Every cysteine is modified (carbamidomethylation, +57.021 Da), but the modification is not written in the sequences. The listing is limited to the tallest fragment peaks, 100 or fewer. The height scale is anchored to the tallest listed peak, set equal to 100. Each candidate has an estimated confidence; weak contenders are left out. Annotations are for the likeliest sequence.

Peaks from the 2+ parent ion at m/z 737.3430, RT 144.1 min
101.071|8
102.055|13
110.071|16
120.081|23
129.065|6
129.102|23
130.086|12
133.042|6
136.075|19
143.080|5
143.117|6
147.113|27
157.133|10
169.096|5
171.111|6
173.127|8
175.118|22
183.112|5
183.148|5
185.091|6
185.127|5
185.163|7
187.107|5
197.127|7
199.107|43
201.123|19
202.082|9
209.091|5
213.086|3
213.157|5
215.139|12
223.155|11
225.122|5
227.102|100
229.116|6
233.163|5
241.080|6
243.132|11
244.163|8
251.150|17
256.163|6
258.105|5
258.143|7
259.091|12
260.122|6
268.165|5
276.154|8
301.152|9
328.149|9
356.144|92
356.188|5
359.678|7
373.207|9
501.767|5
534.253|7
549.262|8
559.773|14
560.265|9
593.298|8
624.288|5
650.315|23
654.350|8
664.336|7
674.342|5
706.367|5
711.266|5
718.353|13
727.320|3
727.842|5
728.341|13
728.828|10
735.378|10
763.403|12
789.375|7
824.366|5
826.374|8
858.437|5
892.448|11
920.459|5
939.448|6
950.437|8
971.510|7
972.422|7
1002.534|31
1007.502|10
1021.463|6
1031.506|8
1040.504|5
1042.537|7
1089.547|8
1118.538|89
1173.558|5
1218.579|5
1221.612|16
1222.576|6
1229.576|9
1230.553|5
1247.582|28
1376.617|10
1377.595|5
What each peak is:
147.113 → y1
276.154 → y2
549.262 → y4
650.315 → y5
763.403 → y6
892.448 → y7
1118.538 → y9
559.773 → y9 2+
1247.582 → y10
624.288 → y10 2+
1376.617 → y11
227.102 → b2
356.144 → b3
824.366 → b7
129.102 → y1-H2O
130.086 → y1-NH3
258.143 → y2-H2O
1229.576 → y10-H2O
1230.553 → y10-NH3
209.091 → b2-H2O
199.107 → a2
328.149 → a3
728.341 → parent-H2O 2+
728.828 → parent-NH3 2+
197.127 → int. IT-H2O
215.139 → int. IT
225.122 → int. EI-H2O
241.080 → int. EE-H2O
243.132 → int. EI
259.091 → int. EE
102.055 → imm. E
133.042 → imm. C(cam)
Leading candidate: PEEPEEITCLEK
Confidence: firm
Modifications: only the fixed ones | Molecular formula: C62H100N14O25S | Monoisotopic mass: 1472.6705 Da | From protein: A-kinase anchor protein 12 (AKAP12, Q02952) | Protein's organism: Homo sapiens

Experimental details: Species sampled: Homo sapiens. The sample: material: primary fallopian tube epithelial cells. The fragments were produced by HCD.